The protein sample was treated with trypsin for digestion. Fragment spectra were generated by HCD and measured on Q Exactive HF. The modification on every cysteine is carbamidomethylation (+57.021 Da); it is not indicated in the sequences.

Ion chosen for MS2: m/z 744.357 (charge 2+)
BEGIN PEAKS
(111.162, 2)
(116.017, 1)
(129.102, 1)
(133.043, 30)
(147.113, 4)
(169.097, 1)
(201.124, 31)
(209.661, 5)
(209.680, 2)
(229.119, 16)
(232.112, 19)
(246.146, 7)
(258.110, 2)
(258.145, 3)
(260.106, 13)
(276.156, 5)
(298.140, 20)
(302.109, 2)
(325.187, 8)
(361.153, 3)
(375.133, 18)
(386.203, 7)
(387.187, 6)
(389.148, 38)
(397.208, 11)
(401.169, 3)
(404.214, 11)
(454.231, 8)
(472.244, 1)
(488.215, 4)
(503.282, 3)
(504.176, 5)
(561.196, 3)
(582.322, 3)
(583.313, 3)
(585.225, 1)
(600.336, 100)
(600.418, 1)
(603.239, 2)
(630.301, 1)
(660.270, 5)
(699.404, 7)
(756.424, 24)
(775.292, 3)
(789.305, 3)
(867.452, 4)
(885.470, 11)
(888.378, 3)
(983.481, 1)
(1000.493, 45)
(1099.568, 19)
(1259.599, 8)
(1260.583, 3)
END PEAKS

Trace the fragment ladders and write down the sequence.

Taking the precursor at m/z 744.357 with its charge of 2+, we get a neutral mass of 1486.699 Da.

The y-ion series, read from the C-terminus, with a start of 19.018 (water plus a proton):
y1 147.113: +128.095 = K
y2 276.156: +129.043 = E
y3 404.214: +128.058 = Q
y4 503.282: +99.068 = V
y5 600.336: +97.054 = P
y6 699.404: +99.068 = V
y7 756.424: +57.020 = G
y8 885.470: +129.046 = E
y9 1000.493: +115.023 = D
y10 1099.568: +99.075 = V
y11 1259.599: +160.031 = C(+57.02)
From the last y ion to the intact peptide (MH+): 228.11 = possibly D + L/I, or E + V, or M + P

b series, read from the N-terminus, beginning at a proton (1.007):
b2 229.119: +228.112 = possibly D + L/I, or E + V, or M + P
b3 389.148: +160.029 = C(+57.02)
b4 488.215: +99.067 = V
b5 603.239: +115.024 = D
b 789.305: +186.066 = possibly W, or A + D, or E + G
b 888.378: +99.073 = V

That gives [228.112 Da]CVDEGVPVQEK; these steps do not settle the rest.

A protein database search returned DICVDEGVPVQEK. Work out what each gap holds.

228.112 = DI (calculated 228.111)
Peptide mass: 1486.697 Da (calculated).

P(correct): 99%
Peak identities:
- y1-H2O, 129.10
- C(cam) immonium, 133.04
- y1, 147.11
- a2, 201.12
- b2, 229.12
- int CV-CO, 232.11
- int QE, 258.11
- y2-H2O, 258.15
- int CV, 260.11
- y2, 276.16
- int PVQ, 325.19
- a3, 361.15
- int CVD, 375.13
- y3-H2O, 386.20
- y3-NH3, 387.19
- b3, 389.15
- int VDEG, 401.17
- y3, 404.21
- int PVQE, 454.23
- b4, 488.22
- y4, 503.28
- int CVDE, 504.18
- y5-H2O, 582.32
- y5-NH3, 583.31
- y5, 600.34
- b5, 603.24
- y11(2+), 630.30
- y6, 699.40
- y7, 756.42
- b7, 789.31
- y8-H2O, 867.45
- y8, 885.47
- b8, 888.38
- y9, 1000.49
- y10, 1099.57
- y11, 1259.60